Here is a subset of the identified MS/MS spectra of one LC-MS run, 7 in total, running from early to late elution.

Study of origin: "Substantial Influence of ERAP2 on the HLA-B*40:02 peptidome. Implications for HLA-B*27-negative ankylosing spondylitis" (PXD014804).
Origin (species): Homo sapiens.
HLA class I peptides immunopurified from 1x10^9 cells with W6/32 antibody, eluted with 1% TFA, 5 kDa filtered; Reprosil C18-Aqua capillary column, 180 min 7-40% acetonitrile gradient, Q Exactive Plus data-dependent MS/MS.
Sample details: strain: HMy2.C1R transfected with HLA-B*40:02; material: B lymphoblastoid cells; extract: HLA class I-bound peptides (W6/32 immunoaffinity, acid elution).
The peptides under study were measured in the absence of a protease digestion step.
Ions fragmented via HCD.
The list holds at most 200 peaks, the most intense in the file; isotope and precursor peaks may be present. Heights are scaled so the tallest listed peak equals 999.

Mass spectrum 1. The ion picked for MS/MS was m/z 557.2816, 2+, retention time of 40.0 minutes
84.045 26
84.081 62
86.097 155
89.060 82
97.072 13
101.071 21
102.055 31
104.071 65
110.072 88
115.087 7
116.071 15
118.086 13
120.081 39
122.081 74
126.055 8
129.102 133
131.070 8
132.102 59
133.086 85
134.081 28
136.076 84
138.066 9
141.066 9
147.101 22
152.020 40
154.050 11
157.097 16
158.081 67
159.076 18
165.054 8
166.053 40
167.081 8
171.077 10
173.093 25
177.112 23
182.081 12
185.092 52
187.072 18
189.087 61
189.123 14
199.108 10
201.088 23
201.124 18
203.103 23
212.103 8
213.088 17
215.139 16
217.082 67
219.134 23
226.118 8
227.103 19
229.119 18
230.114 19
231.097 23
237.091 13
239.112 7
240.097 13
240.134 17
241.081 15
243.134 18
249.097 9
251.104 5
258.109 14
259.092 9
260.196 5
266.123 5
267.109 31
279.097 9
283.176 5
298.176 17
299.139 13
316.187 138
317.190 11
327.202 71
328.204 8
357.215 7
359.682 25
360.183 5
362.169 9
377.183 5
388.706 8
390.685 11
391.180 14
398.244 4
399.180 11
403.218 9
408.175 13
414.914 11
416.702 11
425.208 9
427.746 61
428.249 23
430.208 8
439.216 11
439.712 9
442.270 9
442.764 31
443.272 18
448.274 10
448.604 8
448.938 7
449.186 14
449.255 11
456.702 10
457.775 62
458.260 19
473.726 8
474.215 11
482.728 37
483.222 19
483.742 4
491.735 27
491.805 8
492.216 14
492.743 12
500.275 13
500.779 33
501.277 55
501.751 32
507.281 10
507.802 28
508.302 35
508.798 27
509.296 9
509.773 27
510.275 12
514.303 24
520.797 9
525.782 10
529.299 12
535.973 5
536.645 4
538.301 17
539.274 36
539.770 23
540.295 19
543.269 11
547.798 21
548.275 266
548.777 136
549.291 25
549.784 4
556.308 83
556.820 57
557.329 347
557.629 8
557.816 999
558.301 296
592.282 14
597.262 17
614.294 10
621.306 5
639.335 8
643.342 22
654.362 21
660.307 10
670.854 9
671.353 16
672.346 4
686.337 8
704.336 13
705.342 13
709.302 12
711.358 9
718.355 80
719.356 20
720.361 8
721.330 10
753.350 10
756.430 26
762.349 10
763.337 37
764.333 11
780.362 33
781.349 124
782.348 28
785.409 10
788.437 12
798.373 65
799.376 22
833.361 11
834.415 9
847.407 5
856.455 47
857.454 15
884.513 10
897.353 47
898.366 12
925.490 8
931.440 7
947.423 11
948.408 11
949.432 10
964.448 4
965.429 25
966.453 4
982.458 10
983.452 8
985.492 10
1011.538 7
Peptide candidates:
1. QEAREPSPSL: near certain
PTMs: none | Calculated monoisotopic mass: 1112.5462 Da | From protein: Intermembrane lipid transfer protein VPS13A (VPS13A, Q96RL7) | Protein positions: 3165-3174 | Taxon: Homo sapiens | Order not shown by the fragments: R4-E5
Identified fragments: 84.045 imm(E-H2O), 86.097 imm(L/I), 101.071 a1, 102.055 imm(E), 132.102 y1, 201.124 y2-H2O, 219.134 y2, 230.114 a2, 240.097 b2-H2O, 241.081 b2-NH3, 258.109 b2, 298.176 y3-H2O, 299.139 b5-NH3 2+, 316.187 y3, 317.190 y3 13C, 390.685 b7-H2O 2+, 391.180 b7-NH3 2+, 403.218 y4, 439.216 b8-H2O 2+, 482.728 b9-H2O 2+, 483.222 b9-NH3 2+, 491.735 b9 2+, 500.275 y5, 548.275 parent-H2O 2+, 548.777 parent-H2O 2+ 13C, 597.262 b5-NH3, 614.294 b5, 780.362 b7-H2O, 781.349 b7-NH3, 782.348 b7-NH3 13C, 785.409 y7, 798.373 b7, 799.376 b7 13C, 856.455 y8, 857.454 y8 13C, 964.448 b9-H2O, 965.429 b9-NH3, 982.458 b9, 985.492 y9

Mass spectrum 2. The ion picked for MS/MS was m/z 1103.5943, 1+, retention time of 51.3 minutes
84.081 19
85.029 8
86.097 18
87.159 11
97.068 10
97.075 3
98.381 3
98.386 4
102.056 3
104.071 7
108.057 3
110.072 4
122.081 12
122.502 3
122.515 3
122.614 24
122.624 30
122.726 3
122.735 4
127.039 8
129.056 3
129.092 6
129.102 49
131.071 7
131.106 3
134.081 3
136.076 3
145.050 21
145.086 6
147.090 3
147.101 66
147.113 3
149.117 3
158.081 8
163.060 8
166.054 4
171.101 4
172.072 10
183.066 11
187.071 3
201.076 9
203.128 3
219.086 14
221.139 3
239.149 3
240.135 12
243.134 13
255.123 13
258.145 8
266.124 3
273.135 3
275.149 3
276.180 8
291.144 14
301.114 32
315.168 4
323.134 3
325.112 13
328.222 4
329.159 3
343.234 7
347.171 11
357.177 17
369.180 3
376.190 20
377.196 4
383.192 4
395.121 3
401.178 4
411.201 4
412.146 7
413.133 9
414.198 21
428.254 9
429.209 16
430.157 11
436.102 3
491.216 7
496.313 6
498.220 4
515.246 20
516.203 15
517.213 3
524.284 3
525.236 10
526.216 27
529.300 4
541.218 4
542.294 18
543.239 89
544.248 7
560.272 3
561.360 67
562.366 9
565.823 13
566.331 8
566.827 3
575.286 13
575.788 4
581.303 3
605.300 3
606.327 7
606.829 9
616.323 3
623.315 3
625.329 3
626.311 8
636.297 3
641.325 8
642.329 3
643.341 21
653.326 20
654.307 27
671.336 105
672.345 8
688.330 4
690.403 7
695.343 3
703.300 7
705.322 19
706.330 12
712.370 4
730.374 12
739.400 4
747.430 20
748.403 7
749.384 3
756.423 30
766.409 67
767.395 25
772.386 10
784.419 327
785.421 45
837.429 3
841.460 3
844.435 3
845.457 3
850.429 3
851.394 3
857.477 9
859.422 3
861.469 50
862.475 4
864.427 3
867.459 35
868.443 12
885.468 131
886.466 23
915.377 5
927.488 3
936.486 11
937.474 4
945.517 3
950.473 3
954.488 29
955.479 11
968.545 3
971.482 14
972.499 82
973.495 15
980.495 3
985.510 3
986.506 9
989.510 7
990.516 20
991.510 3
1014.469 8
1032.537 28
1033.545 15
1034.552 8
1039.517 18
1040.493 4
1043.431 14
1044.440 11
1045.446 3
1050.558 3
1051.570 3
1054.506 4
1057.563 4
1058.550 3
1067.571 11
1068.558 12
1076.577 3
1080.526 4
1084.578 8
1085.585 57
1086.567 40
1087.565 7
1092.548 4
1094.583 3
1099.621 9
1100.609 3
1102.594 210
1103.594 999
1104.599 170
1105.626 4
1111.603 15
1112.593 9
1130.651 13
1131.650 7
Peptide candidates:
1. IENGEKITSL: near certain
PTMs: none | Calculated monoisotopic mass: 1102.5870 Da | From protein: Nuclear pore glycoprotein p62 (NUP62, P37198) | Protein positions: 366-375 | Taxon: Homo sapiens | Order not shown by the fragments: none
Identified fragments: 84.081 imm(K-NH3), 86.097 imm(L/I), 102.056 imm(E), 172.072 internal-NG, 187.071 internal-GE, 240.135 internal-EK-H2O, 243.134 b2, 258.145 internal-EK, 301.114 internal-ENG, 315.168 internal-GEK, 343.234 internal-KIT, 357.177 b3, 414.198 b4, 429.209 internal-NGEK, 430.157 internal-ENGE, 515.246 a5, 525.236 b5-H2O, 526.216 b5-NH3, 543.239 b5, 561.360 y5, 562.366 y5 13C, 643.341 a6, 653.326 b6-H2O, 654.307 b6-NH3, 671.336 b6, 672.345 b6 13C, 690.403 y6, 747.430 y7, 756.423 a7, 766.409 b7-H2O, 767.395 b7-NH3, 784.419 b7, 785.421 b7 13C, 844.435 y8-NH3, 857.477 a8, 861.469 y8, 862.475 y8 13C, 867.459 b8-H2O, 868.443 b8-NH3, 885.468 b8, 886.466 b8 13C, 954.488 b9-H2O, 955.479 b9-NH3, 972.499 b9, 973.495 b9 13C, 990.516 y9, 1085.585 parent-H2O, 1086.567 parent-NH3, 1087.565 parent-NH3 13C, 1103.594 parent, 1104.599 parent 13C

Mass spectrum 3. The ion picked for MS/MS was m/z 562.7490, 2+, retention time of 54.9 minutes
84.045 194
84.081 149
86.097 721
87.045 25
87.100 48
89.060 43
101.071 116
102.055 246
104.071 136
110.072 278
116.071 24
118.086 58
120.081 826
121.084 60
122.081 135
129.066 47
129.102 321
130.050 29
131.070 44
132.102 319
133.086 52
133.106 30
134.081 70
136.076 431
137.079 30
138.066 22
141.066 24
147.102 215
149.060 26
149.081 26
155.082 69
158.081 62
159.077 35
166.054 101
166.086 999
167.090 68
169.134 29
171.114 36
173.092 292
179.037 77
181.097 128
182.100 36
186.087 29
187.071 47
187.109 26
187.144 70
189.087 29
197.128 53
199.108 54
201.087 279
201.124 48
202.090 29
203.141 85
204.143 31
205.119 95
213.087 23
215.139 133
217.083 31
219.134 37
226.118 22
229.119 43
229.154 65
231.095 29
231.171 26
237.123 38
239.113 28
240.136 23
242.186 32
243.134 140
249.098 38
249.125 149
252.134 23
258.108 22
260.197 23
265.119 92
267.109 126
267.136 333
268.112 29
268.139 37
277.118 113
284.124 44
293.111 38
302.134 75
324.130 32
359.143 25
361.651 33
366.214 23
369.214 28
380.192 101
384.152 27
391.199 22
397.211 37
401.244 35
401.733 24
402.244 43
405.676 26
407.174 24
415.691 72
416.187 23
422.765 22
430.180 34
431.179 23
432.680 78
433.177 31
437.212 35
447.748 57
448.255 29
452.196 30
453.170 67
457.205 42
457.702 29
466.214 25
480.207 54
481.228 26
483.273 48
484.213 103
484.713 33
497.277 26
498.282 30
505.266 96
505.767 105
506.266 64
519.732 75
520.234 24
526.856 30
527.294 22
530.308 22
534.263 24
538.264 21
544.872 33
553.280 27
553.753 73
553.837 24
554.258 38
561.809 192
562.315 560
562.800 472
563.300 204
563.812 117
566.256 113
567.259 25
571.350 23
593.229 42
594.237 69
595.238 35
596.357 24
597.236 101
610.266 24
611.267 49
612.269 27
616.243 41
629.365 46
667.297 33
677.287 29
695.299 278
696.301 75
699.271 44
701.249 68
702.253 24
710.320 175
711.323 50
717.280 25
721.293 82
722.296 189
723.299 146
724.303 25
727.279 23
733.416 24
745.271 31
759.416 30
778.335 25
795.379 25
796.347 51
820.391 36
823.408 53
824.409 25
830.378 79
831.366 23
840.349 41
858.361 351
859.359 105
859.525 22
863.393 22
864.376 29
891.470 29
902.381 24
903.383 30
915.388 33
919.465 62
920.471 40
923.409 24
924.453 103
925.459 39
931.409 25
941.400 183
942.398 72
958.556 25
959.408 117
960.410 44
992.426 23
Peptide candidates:
1. LEHGEEYTF: near certain
PTMs: none | Calculated monoisotopic mass: 1123.4822 Da | From protein: Oxysterol-binding protein-related protein 11 (OSBPL11, Q9BXB4) | Protein positions: 557-565 | Taxon: Homo sapiens | Order not shown by the fragments: L1-E2
Identified fragments: 84.045 imm(E-H2O), 86.097 imm(L/I), 87.100 imm(L/I) 13C, 102.055 imm(E), 110.072 imm(H), 120.081 imm(F), 121.084 imm(F) 13C, 136.076 imm(Y), 137.079 imm(Y) 13C, 159.077 internal-GE-CO, 166.086 y1, 167.090 y1 13C, 187.071 internal-GE, 215.139 a2, 237.123 internal-YT-CO, 239.113 internal-EH-CO, 243.134 b2, 249.098 internal-EH-H2O, 249.125 y2-H2O, 265.119 internal-YT, 267.109 internal-EH, 267.136 y2, 268.112 internal-EH 13C, 268.139 y2 13C, 293.111 internal-EY, 324.130 internal-EHG, 380.192 b3, 432.680 y7-H2O 2+, 433.177 y7-H2O 2+ 13C, 437.212 b4, 453.170 internal-EHGE, 480.207 b8 2+, 538.264 a5, 566.256 b5, 567.259 b5 13C, 677.287 b6-H2O, 695.299 b6, 696.301 b6 13C, 840.349 b7-H2O, 858.361 b7, 859.359 b7 13C, 931.409 a8, 941.400 b8-H2O, 942.398 b8-H2O 13C, 959.408 b8, 960.410 b8 13C

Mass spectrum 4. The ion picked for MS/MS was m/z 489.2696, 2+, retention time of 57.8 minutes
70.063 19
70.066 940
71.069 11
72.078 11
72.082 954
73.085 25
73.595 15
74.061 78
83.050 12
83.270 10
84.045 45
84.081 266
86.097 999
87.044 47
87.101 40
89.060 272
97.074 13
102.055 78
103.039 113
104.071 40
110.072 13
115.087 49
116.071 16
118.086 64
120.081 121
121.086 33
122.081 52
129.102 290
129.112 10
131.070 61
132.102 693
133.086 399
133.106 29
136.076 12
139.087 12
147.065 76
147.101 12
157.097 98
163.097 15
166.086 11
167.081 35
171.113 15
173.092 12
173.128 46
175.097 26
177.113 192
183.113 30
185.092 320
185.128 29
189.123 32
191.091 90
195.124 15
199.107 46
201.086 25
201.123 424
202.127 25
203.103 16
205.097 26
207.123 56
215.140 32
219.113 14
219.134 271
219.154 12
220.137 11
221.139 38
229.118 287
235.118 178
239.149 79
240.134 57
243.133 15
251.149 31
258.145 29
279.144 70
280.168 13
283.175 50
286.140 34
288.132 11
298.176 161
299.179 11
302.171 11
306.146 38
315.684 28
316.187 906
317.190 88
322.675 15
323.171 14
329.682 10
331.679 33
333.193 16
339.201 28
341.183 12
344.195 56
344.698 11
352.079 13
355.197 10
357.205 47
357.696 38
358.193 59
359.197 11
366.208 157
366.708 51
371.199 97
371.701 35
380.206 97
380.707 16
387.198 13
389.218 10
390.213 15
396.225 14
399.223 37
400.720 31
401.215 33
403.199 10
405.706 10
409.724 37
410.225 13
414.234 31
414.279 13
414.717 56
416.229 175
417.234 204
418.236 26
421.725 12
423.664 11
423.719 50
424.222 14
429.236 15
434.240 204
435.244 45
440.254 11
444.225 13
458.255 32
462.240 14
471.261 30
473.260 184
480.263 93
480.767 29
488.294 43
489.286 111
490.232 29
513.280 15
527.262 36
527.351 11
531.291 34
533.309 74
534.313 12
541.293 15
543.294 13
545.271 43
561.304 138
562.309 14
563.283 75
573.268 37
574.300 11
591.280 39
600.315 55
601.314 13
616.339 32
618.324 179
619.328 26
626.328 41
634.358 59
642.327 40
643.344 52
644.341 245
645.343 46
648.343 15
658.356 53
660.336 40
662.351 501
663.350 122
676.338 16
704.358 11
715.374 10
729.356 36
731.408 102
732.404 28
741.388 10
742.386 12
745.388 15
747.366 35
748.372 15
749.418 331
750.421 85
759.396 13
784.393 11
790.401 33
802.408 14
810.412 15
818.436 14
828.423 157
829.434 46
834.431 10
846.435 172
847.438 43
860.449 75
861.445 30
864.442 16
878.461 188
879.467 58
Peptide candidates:
1. VEKGFTPSL: near certain
PTMs: none | Calculated monoisotopic mass: 976.5229 Da | From protein: Long-chain-fatty-acid--CoA ligase 5 (ACSL5, Q9ULC5) | Protein positions: 198-206 | Taxon: Homo sapiens | Order not shown by the fragments: K3-G4
Identified fragments: 70.066 imm(P), 71.069 imm(P) 13C, 72.082 imm(V), 73.085 imm(V) 13C, 74.061 imm(T), 84.045 imm(E-H2O), 84.081 imm(K-NH3), 86.097 imm(L/I), 87.101 imm(L/I) 13C, 102.055 imm(E), 120.081 imm(F), 121.086 imm(F) 13C, 132.102 y1, 133.106 y1 13C, 157.097 internal-PS-CO, 167.081 internal-PS-H2O, 185.092 internal-PS, 199.107 b4-NH3 2+, 201.123 a2, 202.127 a2 13C, 205.097 internal-GF, 219.134 y2, 220.137 y2 13C, 229.118 b2, 240.134 internal-EK-H2O, 258.145 internal-EK, 286.140 internal-TPS, 288.132 internal-GFT-H2O, 298.176 y3-H2O, 299.179 y3-H2O 13C, 306.146 internal-GFT, 316.187 y3, 317.190 y3 13C, 322.675 b6-H2O 2+, 331.679 b6 2+, 333.193 internal-KGF, 339.201 b3-H2O, 366.208 y7-H2O 2+, 366.708 y7-H2O 2+ 13C, 371.199 b7-H2O 2+, 371.701 b7-H2O 2+ 13C, 380.206 b7 2+, 380.707 b7 2+ 13C, 396.225 b4-H2O, 399.223 y4-H2O, 403.199 internal-GFTP, 414.234 b4, 414.717 b8-H2O 2+, 417.234 y4, 418.236 y4 13C, 423.719 b8 2+, 424.222 b8 2+ 13C, 434.240 internal-KGFT, 435.244 internal-KGFT 13C, 480.263 parent-H2O 2+, 480.767 parent-H2O 2+ 13C, 533.309 a5, 534.313 a5 13C, 543.294 b5-H2O, 561.304 b5, 562.309 b5 13C, 634.358 a6, 644.341 b6-H2O, 645.343 b6-H2O 13C, 662.351 b6, 663.350 b6 13C, 731.408 y7-H2O, 732.404 y7-H2O 13C, 741.388 b7-H2O, 749.418 y7, 750.421 y7 13C, 759.396 b7, 818.436 a8, 828.423 b8-H2O, 829.434 b8-H2O 13C, 846.435 b8, 847.438 b8 13C, 860.449 y8-H2O, 861.445 y8-H2O 13C, 878.461 y8, 879.467 y8 13C

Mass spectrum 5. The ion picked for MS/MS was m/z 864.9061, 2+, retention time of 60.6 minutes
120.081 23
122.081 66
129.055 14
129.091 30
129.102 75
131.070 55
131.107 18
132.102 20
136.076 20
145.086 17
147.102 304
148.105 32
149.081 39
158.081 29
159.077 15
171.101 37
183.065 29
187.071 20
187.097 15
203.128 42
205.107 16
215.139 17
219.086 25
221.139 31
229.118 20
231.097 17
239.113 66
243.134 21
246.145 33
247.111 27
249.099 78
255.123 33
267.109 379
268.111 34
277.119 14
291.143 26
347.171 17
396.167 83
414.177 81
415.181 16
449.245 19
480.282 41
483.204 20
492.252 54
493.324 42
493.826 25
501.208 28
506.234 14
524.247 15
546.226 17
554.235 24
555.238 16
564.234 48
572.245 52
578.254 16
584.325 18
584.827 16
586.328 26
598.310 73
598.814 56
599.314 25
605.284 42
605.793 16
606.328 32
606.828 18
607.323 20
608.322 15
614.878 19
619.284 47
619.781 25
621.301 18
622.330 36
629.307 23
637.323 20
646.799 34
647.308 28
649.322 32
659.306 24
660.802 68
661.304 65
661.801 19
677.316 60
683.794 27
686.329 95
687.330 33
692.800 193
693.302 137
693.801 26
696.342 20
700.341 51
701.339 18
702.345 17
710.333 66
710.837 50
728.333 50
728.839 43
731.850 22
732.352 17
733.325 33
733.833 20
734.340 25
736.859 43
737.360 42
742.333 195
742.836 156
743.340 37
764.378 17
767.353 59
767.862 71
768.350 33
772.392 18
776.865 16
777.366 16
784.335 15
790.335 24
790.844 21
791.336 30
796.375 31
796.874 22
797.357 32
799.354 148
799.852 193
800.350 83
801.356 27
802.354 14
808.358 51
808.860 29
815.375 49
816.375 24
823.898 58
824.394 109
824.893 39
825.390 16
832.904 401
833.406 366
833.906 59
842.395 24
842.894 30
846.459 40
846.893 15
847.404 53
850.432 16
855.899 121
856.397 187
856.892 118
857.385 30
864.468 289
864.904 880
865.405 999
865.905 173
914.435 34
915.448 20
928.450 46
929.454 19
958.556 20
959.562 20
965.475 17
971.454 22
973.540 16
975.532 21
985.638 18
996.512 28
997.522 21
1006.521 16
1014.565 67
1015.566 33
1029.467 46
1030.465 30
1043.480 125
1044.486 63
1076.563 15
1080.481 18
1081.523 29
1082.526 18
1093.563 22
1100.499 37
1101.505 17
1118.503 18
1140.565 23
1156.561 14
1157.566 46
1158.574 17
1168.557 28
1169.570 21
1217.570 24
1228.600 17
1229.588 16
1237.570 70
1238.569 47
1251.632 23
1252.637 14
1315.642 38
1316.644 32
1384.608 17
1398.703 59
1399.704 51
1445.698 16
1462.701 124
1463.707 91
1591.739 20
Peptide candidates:
1. HEFSAKDIDGHM[Oxidation]VNL: near certain
PTMs: oxidation on M12 | Calculated monoisotopic mass: 1727.7937 Da | From protein: Phospholipid hydroperoxide glutathione peroxidase GPX4 (GPX4, P36969) | Protein positions: 42-56 | Taxon: Homo sapiens | Order not shown by the fragments: none
Identified fragments: 120.081 imm(F), 132.102 y1, 159.077 internal-SA, 229.118 y2-NH3, 239.113 a2, 246.145 y2, 247.111 internal-M[Oxidation]V, 249.099 b2-H2O, 267.109 b2, 268.111 b2 13C, 277.119 internal-EF, 396.167 b3-H2O, 414.177 b3, 415.181 b3 13C, 483.204 b4-H2O, 492.252 y4, 501.208 b4, 506.234 y9-H2O 2+, 554.235 b5-H2O, 555.238 b5-H2O 13C, 572.245 b5, 619.284 b11 2+, 619.781 b11 2+ 13C, 622.330 y6-CH4SO, 629.307 y5, 649.322 y12-H2O 2+, 683.794 b12-H2O 2+, 686.329 y6, 687.330 y6 13C, 692.800 b12 2+, 693.302 b12 2+ 13C, 693.801 b12 2+ 13C2, 700.341 b6, 701.339 b6 13C, 731.850 y13 2+, 732.352 y13 2+ 13C, 733.325 b13-H2O 2+, 733.833 b13-H2O 2+ 13C, 734.340 b13-H2O 2+ 13C2, 737.360 y7-CH4SO, 742.333 b13 2+, 742.836 b13 2+ 13C, 743.340 b13 2+ 13C2, 764.378 y14-CH4SO 2+, 784.335 y7-NH3, 796.375 y14 2+, 796.874 y14 2+ 13C, 797.357 b7-H2O, 799.354 b14 2+, 799.852 b14 2+ 13C, 800.350 b14 2+ 13C2, 815.375 b7, 816.375 b7 13C, 832.904 parent-CH4SO 2+, 833.406 parent-CH4SO 2+ 13C, 833.906 parent-CH4SO 2+ 13C2, 855.899 parent-H2O 2+, 856.397 parent-NH3 2+, 856.892 parent-NH3 2+ 13C, 864.904 parent 2+, 865.405 parent 2+ 13C, 865.905 parent 2+ 13C2, 914.435 y8, 928.450 b8, 929.454 b8 13C, 965.475 y9-CH4SO, 1029.467 y9, 1030.465 y9 13C, 1043.480 b9, 1044.486 b9 13C, 1093.563 y10-CH4SO, 1100.499 b10, 1101.505 b10 13C, 1157.566 y10, 1158.574 y10 13C, 1228.600 y11, 1237.570 b11, 1238.569 b11 13C, 1251.632 y12-CH4SO, 1252.637 y12-CH4SO 13C, 1315.642 y12, 1316.644 y12 13C, 1384.608 b12, 1398.703 y13-CH4SO, 1399.704 y13-CH4SO 13C, 1462.701 y13, 1463.707 y13 13C, 1591.739 y14

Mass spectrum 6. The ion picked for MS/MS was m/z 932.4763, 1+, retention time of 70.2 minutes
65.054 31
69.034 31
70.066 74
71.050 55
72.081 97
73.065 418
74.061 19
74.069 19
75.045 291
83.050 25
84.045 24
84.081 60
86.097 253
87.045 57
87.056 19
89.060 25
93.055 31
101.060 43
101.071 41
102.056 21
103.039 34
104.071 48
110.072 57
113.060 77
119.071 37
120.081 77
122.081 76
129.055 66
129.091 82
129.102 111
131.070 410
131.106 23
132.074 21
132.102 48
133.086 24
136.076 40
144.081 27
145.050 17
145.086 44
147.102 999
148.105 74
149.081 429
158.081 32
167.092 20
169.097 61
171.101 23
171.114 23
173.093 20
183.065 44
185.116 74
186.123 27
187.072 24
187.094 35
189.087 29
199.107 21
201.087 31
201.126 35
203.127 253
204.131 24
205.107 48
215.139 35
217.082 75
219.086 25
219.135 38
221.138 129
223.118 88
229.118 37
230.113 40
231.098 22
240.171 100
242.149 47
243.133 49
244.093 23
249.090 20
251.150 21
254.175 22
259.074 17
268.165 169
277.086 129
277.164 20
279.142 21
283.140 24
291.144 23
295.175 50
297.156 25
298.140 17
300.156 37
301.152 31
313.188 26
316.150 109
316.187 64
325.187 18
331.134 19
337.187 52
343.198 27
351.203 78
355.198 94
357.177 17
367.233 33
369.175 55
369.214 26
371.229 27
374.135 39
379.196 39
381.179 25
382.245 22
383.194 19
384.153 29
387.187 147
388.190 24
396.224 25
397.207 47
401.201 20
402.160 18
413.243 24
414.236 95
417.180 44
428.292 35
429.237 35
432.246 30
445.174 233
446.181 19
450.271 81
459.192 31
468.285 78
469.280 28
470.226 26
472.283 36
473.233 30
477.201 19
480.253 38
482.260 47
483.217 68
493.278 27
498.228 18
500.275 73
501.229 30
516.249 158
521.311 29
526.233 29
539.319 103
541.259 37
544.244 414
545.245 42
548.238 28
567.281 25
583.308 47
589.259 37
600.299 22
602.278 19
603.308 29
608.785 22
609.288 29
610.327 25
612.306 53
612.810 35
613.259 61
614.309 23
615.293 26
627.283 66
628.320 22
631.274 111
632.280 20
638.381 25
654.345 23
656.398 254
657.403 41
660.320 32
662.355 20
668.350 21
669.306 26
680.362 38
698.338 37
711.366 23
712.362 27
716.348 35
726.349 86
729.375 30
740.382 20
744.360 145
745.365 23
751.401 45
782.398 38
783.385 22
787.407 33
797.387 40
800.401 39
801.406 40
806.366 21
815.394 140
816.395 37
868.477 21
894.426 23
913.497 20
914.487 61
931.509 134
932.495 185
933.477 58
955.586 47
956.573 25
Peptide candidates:
1. M[Oxidation]EPAVSLAV: near certain
PTMs: oxidation on M1 | Calculated monoisotopic mass: 931.4685 Da | From protein: Delta(24)-sterol reductase (DHCR24, Q15392) | Protein positions: 1-9 | Taxon: Homo sapiens | Order not shown by the fragments: M1-E2
Identified fragments: 70.066 imm(P), 72.081 imm(V), 84.045 imm(E-H2O), 86.097 imm(L/I), 102.056 imm(E), 171.114 y2-H2O, 249.090 a2, 268.165 internal-PAV, 277.086 b2, 298.140 internal-EPA, 355.198 internal-PAVS, 371.229 y4-H2O, 374.135 b3, 381.179 b4-CH4SO, 397.207 internal-EPAV, 417.180 a4, 445.174 b4, 446.181 b4 13C, 516.249 a5, 526.233 b5-H2O, 539.319 internal-PAVSLA, 544.244 b5, 545.245 b5 13C, 613.259 b6-H2O, 631.274 b6, 632.280 b6 13C, 638.381 y7-H2O, 656.398 y7, 657.403 y7 13C, 680.362 b7-CH4SO, 726.349 b7-H2O, 744.360 b7, 745.365 b7 13C, 751.401 b8-CH4SO, 797.387 b8-H2O, 815.394 b8, 816.395 b8 13C, 868.477 parent-CH4SO

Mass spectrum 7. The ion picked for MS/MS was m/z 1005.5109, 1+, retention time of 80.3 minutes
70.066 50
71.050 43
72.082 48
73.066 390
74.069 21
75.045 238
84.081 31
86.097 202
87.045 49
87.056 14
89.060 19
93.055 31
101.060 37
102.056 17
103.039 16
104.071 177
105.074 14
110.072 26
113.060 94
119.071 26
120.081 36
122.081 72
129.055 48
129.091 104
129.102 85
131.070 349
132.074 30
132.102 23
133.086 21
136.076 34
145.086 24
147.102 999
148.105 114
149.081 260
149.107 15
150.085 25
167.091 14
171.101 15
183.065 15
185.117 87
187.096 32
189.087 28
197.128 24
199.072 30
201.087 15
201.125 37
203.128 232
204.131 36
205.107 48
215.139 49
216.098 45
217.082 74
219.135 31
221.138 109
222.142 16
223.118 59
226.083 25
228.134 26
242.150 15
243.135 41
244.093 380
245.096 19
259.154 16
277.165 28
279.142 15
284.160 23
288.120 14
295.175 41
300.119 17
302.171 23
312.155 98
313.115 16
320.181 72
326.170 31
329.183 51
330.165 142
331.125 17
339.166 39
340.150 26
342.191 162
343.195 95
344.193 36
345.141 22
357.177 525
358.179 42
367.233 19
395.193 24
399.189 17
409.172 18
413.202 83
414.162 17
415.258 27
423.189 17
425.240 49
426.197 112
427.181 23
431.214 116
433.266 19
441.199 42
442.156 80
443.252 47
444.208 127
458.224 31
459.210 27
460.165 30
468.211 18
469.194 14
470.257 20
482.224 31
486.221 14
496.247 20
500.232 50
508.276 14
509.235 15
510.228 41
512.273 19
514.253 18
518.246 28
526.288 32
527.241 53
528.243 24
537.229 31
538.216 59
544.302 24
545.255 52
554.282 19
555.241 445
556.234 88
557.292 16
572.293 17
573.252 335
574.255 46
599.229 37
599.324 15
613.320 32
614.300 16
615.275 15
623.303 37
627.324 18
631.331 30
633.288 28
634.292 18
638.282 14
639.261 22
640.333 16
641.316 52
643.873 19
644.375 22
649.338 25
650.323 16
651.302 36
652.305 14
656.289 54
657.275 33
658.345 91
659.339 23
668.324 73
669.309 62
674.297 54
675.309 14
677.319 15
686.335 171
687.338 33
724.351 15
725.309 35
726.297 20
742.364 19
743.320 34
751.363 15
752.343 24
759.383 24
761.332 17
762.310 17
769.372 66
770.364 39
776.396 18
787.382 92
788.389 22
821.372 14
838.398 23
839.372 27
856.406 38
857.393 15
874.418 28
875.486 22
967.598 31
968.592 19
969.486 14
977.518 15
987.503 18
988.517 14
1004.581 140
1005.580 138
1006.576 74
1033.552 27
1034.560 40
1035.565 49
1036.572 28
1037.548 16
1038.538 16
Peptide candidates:
1. NEISEITSI: near certain
PTMs: none | Calculated monoisotopic mass: 1004.5026 Da | From protein: Histone acetyltransferase KAT5 (KAT5, Q92993) | Protein positions: 442-450 | Taxon: Homo sapiens | Order not shown by the fragments: N1-E2
Identified fragments: 86.097 imm(L/I), 87.056 a1, 102.056 imm(E), 132.102 y1, 201.125 y2-H2O, 216.098 a2, 219.135 y2, 244.093 b2, 245.096 b2 13C, 302.171 y3-H2O, 312.155 internal-EIS-H2O, 320.181 y3, 329.183 a3, 330.165 internal-EIS, 357.177 b3, 358.179 b3 13C, 415.258 y4-H2O, 426.197 b4-H2O, 427.181 b4-NH3, 431.214 internal-SEIT, 433.266 y4, 443.252 internal-ISEI, 444.208 b4, 459.210 internal-EISE, 544.302 y5-H2O, 545.255 a5, 555.241 b5-H2O, 573.252 b5, 574.255 b5 13C, 631.331 y6-H2O, 649.338 y6, 658.345 a6, 668.324 b6-H2O, 669.309 b6-NH3, 686.335 b6, 687.338 b6 13C, 759.383 a7, 769.372 b7-H2O, 770.364 b7-NH3, 787.382 b7, 788.389 b7 13C, 856.406 b8-H2O, 857.393 b8-NH3, 874.418 b8, 987.503 parent-H2O